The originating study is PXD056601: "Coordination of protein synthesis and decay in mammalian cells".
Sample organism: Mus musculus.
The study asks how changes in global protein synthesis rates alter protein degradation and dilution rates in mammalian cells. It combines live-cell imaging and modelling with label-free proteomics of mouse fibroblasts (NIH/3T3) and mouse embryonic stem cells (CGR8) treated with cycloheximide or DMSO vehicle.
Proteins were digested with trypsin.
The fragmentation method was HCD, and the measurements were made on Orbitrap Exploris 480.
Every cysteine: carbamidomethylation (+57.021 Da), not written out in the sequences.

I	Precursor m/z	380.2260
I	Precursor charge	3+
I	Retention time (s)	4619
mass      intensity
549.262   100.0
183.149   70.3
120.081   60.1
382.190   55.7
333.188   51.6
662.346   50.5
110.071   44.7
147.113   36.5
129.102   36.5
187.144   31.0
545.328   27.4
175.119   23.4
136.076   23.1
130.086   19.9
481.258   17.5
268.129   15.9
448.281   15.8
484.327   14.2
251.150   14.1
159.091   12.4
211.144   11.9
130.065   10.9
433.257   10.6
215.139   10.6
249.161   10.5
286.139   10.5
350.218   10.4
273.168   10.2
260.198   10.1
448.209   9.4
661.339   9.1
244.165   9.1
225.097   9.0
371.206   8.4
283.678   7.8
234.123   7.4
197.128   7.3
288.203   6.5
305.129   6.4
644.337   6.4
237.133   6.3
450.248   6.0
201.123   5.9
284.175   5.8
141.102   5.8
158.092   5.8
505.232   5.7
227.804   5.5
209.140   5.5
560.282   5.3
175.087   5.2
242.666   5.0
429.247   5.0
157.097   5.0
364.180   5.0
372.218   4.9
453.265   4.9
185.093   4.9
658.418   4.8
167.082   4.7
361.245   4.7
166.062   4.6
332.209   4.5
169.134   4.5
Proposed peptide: MLHVLPSTIK
Confidence: high
Other candidates: nothing close
Elemental formula: C52H91N13O13S
Explained intensity: 32%
Bond coverage: 7 of 9
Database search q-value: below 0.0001
Source protein: Probable RNA-binding protein 19 (Rbm19, Q8R3C6)
Position in protein: 470-479
Measured neutral mass: 1137.656 Da
Order not shown by the fragments: M1-H3
Annotated peaks: imm H (110.071), y1-18 (129.102), y1-17 (130.086), y1 (147.113), y2 (260.198), int(PST-18) (268.129), y5^2 (273.168), int(PST) (286.139), int(LHV) (350.218), y3 (361.245), b3-18 (364.180), b3 (382.190), y4 (448.281), a4 (453.265), b4 (481.258), y5 (545.328), y6 (658.418)